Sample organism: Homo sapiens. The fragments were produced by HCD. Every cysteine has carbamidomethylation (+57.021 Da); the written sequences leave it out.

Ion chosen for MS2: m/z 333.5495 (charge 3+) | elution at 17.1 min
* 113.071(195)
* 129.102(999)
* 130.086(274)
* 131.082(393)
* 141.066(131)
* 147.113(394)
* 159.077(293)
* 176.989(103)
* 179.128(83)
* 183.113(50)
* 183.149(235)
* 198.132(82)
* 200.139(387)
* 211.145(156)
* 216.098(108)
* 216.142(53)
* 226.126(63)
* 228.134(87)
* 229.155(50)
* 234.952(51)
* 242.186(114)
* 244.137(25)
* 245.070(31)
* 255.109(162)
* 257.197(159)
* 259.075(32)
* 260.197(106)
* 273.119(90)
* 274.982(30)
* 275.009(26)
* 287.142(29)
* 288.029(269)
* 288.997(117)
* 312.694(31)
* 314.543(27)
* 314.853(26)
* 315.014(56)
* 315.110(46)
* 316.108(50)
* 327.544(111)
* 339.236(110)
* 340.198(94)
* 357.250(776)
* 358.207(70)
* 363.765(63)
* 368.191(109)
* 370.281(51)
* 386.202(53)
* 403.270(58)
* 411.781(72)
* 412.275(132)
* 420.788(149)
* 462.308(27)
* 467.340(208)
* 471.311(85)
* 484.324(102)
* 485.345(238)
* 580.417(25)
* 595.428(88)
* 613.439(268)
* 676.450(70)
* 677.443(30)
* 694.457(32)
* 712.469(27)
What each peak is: y1 at 147.113, y2 at 260.197, y3 at 357.250, y3(2+) at 179.128, y4 at 485.345, y5 at 613.439, y6(2+) at 363.765, y7(2+) at 420.788, y8(2+) at 471.311, y8(3+) at 314.543, b2 at 159.077, b3 at 273.119, b4 at 386.202, y1-H2O at 129.102, y1-NH3 at 130.086, y2-H2O at 242.186, y3-H2O at 339.236, y7-NH3(2+) at 412.275, y8-H2O(2+) at 462.308, b2-H2O at 141.066, b3-H2O at 255.109, b4-H2O at 368.191, b6-H2O(2+) at 312.694, a2 at 131.082, a4 at 358.207, precursor-H2O(3+) at 327.544, int. PI-CO at 183.149, int. NI-CO at 200.139, int. PI at 211.145, int. TN at 216.098, int. NI at 228.134, int. KK at 257.197, int. IKK at 370.281, int. NIKK at 484.324
Candidate: GTNIKKPIK (almost certain)
Chemical formula: C45H83N13O12; Calculated mass: 997.6284 Da; Matched intensity: 76%; Measured neutral mass: 997.627 Da